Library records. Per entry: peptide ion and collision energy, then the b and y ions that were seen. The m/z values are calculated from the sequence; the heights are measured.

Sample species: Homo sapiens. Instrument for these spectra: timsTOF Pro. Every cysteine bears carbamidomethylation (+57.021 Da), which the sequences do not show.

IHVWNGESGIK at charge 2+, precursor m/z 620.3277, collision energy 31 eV
(251.150, 0.825) b2
(260.197, 0.720) y2
(317.218, 0.502) y3
(350.219, 0.778) b3
(404.250, 1.000) y4
(533.293, 0.307) y5
(536.298, 0.466) b4
(590.314, 0.587) y6
(650.341, 0.323) b5
(704.357, 0.238) y7
(707.362, 0.450) b6
(836.405, 0.593) b7
(890.437, 0.831) y8
(980.458, 0.243) b9
(989.505, 0.561) y9
(1093.542, 0.111) b10

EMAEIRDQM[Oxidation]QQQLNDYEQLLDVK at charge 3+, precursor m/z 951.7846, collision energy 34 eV
(246.181, 0.400) y2
(361.208, 0.745) y3
(474.292, 0.211) y4
(587.376, 0.344) y5
(618.809, 0.539) y10++
(688.800, 0.395) b11++
(715.435, 0.217) y6
(739.380, 0.694) y12++
(752.830, 0.583) b12++
(803.410, 0.567) y13++
(809.372, 1.000) b13++
(844.477, 0.383) y7
(866.393, 0.406) b14++
(1007.541, 0.395) y8
(1120.476, 0.444) b9
(1122.568, 0.239) y9
(1133.989, 0.650) b18++
(1190.531, 0.433) b19++
(1236.611, 0.317) y10
(1247.073, 0.478) b20++
(1248.535, 0.061) b10
(1349.695, 0.422) y11
(1376.593, 0.178) b11

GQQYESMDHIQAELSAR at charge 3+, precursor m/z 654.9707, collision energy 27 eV
(477.209, 0.635) b4
(512.780, 0.873) y9++
(646.352, 1.000) y6
(743.851, 0.984) y13++
(774.410, 0.444) y7
(825.383, 0.635) y14++
(859.378, 0.651) b15++
(889.412, 0.762) y15++
(1189.494, 0.802) b10

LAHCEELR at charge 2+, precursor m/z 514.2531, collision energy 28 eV
(288.203, 0.870) y2
(322.187, 0.687) b3
(417.246, 1.000) y3
(482.218, 0.748) b4
(546.288, 0.924) y4
(706.319, 0.511) y5
(740.303, 0.603) b6
(843.378, 0.626) y6
(914.415, 0.733) y7

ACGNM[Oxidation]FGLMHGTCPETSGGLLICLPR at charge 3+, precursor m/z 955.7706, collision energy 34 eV
(442.773, 1.000) y7++
(545.286, 0.313) y4
(658.356, 0.307) y12++
(658.370, 0.245) y5
(771.455, 0.613) y6
(934.365, 0.282) b17++
(962.876, 0.448) b18++
(998.389, 0.331) b9
(1104.471, 0.736) b21++
(1297.570, 0.325) b24++

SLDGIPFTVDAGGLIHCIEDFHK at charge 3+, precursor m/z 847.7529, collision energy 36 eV
(284.172, 0.481) y2
(373.172, 1.000) b4
(431.240, 0.451) y3
(486.256, 0.451) b5
(675.310, 0.767) y5
(730.377, 0.481) b7
(855.917, 0.534) y15++
(906.441, 0.211) y16++
(979.975, 0.534) y17++
(1028.501, 0.677) y18++
(1085.483, 0.534) y8
(1113.554, 0.526) y20++
(1171.068, 0.692) y21++

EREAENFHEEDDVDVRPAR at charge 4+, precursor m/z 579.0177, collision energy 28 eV
(299.693, 0.963) y5++
(343.209, 0.122) y3
(406.741, 0.587) y7++
(464.254, 0.529) y8++
(571.747, 0.370) b9++
(586.289, 0.428) y10++
(615.273, 0.376) b5
(636.268, 0.502) b10++
(650.810, 1.000) y11++
(693.781, 0.455) b11++
(719.339, 0.672) y12++
(729.316, 0.392) b6
(751.295, 0.439) b12++
(792.874, 0.502) y13++
(858.343, 0.392) b14++
(876.385, 0.333) b7
(1142.486, 0.577) b9

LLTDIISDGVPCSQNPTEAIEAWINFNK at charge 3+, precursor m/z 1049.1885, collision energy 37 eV
(556.334, 0.889) b5
(756.450, 0.248) b7
(766.891, 1.000) y13++
(928.499, 0.564) b9
(1021.510, 0.573) y8
(1027.567, 0.598) b10
(1059.999, 0.410) y18++

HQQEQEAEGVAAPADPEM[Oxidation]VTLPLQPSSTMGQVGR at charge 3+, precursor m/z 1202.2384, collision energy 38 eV
(604.271, 1.000) b11++
(786.414, 0.504) y15++
(851.364, 0.317) b7
(1022.514, 0.195) y19++
(1124.513, 0.553) b21++
(1136.497, 0.350) b10
(1147.552, 0.902) y11
(1164.072, 0.724) y22++
(1207.534, 0.366) b11
(1278.571, 0.561) b12

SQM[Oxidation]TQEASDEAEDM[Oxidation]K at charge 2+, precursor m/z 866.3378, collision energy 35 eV
(294.148, 1.000) y2
(363.133, 0.781) b3
(409.175, 0.094) y3
(721.282, 0.917) b6
(738.297, 0.333) y6
(792.319, 0.323) b7
(1011.394, 0.448) y9
(1140.436, 0.375) y10

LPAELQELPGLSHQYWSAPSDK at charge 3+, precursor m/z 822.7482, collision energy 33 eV
(211.144, 0.372) b2
(282.181, 0.214) b3
(349.172, 0.474) y3
(411.224, 1.000) b4
(446.225, 0.342) y4
(517.262, 0.094) y5
(524.308, 0.432) b5
(604.294, 0.248) y6
(609.781, 0.765) y10++
(652.366, 0.415) b6
(653.297, 0.256) y11++
(693.375, 0.325) b13++
(709.839, 0.620) y12++
(738.349, 0.607) y13++
(757.404, 0.487) b14++
(781.409, 0.461) b7
(786.876, 0.620) y14++
(790.373, 0.162) y7
(838.936, 0.333) b15++
(843.418, 0.581) y15++
(894.493, 0.440) b8
(907.939, 0.162) y16++
(931.975, 0.329) b16++
(953.436, 0.286) y8
(971.968, 0.474) y17++
(1011.010, 0.286) b18++
(1028.510, 0.509) y18++
(1048.567, 0.560) b10
(1081.495, 0.214) y9
(1093.032, 0.239) y19++
(1128.550, 0.432) y20++
(1160.566, 0.038) b21++
(1161.651, 0.094) b11
(1177.077, 0.312) y21++
(1218.554, 0.184) y10
(1305.586, 0.094) y11

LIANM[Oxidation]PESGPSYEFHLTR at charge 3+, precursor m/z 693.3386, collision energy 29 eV
(298.213, 0.661) b3
(389.251, 0.456) y3
(483.246, 0.550) y7++
(526.310, 0.344) y4
(559.291, 0.372) b5
(603.799, 0.583) y10++
(647.315, 0.483) y11++
(673.378, 0.372) y5
(711.836, 0.539) y12++
(760.362, 1.000) y13++
(785.386, 0.383) b7
(802.421, 0.739) y6
(833.880, 0.467) y14++
(845.383, 0.378) b15++
(890.902, 0.722) y15++
(926.420, 0.467) y16++
(929.440, 0.406) b9
(965.484, 0.228) y7
(1052.516, 0.311) y8
(1149.569, 0.200) y9
(1206.590, 0.261) y10
(1552.699, 0.467) b14